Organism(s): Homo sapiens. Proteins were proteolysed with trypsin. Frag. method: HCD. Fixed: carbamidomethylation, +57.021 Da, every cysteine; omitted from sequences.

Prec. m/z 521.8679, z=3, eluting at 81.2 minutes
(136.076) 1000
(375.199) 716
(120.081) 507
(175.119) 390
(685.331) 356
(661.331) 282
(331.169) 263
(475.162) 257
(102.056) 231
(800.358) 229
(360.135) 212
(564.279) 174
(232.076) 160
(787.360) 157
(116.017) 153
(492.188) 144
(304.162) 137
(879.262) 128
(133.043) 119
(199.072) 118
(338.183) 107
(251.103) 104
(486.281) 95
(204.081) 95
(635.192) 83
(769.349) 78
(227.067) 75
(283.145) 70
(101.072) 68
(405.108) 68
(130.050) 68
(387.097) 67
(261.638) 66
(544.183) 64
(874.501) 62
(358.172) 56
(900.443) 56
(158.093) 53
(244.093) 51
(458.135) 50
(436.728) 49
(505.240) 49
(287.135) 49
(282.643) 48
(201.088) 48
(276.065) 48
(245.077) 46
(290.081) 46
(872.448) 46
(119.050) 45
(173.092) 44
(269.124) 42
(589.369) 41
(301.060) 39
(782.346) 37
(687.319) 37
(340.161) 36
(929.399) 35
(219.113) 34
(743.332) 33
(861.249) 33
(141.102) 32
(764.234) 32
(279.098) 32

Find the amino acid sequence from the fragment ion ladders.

For precursor m/z 521.8679 and charge 3+: neutral mass 1562.582 Da.

Starting from water plus a proton (19.018), the y series reads from the C-terminus:
y1 175.119: +156.101 = R
y2 304.162: +129.043 = E
y3 375.199: +71.037 = A
y5 685.331: +310.132 = a gap that may be F + Y (this step gives no order)
y6 800.358: +115.027 = D
y7 929.399: +129.041 = E
The last y ion falls 634.19 short of MH+, which corresponds to a gap, not read here

b ladder, starting at 1.007 for a proton, read from the N-terminus:
b2 232.076: +231.069 = a gap that may be A + C(+57.02) (this step gives no order)
b3 360.135: +128.059 = Q
b4 475.162: +115.027 = D
b5 635.192: +160.030 = C(+57.02)
b6 764.234: +129.042 = E
b7 879.262: +115.028 = D

Combined: [gap 231.069]QDCED[gap 310.132]AER. These steps give only the mass of each gap.

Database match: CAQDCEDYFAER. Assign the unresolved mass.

C[Carbamidomethyl]A accounts for the 231.069 gap (calc. 231.068).
YF accounts for the 310.132 gap (calc. 310.132).
Peptide mass: 1562.577 Da (calculated).

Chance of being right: 99%
Labelled peaks: 175.119 [y1], 304.162 [y2], 375.199 [y3], 261.638 [y4^2], 685.331 [y5], 800.358 [y6], 929.399 [y7], 232.076 [b2], 360.135 [b3], 475.162 [b4], 635.192 [b5], 764.234 [b6], 879.262 [b7], 158.093 [y1-17], 287.135 [y2-17], 358.172 [y3-17], 505.240 [y4-17], 782.346 [y6-18], 458.135 [b4-17], 861.249 [b7-18], 133.043 [a1], 204.081 [a2], 173.092 [internal AE-28], 201.088 [internal AE], 219.113 [internal FA], 227.067 [internal ED-18], 244.093 [internal QD], 245.077 [internal ED], 251.103 [internal DY-28], 276.065 [internal DC], 279.098 [internal DY], 290.081 [internal CE], 387.097 [internal DCE-18], 405.108 [internal DCE], 101.072 [Imm-Q], 102.056 [Imm-E], 120.081 [Imm-F], 136.076 [Imm-Y]